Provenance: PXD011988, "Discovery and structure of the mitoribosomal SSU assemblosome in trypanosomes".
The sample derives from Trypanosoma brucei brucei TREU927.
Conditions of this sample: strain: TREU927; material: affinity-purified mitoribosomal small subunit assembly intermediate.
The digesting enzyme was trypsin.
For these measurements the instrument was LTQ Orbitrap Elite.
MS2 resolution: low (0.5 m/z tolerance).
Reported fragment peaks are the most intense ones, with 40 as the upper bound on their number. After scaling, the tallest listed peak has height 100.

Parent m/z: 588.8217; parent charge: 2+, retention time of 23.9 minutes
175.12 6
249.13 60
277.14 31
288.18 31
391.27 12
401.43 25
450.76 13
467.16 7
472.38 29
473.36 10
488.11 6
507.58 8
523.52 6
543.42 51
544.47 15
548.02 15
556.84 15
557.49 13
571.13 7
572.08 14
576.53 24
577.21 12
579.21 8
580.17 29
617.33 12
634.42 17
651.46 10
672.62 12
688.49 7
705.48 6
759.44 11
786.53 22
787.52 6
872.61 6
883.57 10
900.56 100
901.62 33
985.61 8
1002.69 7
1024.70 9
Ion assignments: 175.12 y1 +R; 288.18 y2 +I; 401.43 y3 +L; 472.38 y4 +A; 543.42 y5 +A; 672.62 y6 +E; 786.53 y7 +N; 900.56 y8 +N; 450.76 y8^2+; 507.58 y9^2+ +I; 277.14 b2 +YI; 391.27 b3 +N; 634.42 b5 +NE; 705.48 b6 +A; 1002.69 b9 +ALI; 883.57 y8-NH3; 617.33 b5-NH3; 688.49 b6-NH3; 759.44 b7-NH3; 872.61 b8-NH3; 985.61 b9-NH3; 249.13 a2; 580.17 prec-H2O^2+; 473.36 y4 isotope; 544.47 y5 isotope; 787.52 y7 isotope; 901.62 y8 isotope
Candidate: YINNEAALIR [99%]
Theoretical neutral mass: 1175.6299 Da | Intensity explained: 80% | Backbone bonds with an ion: 9 of 9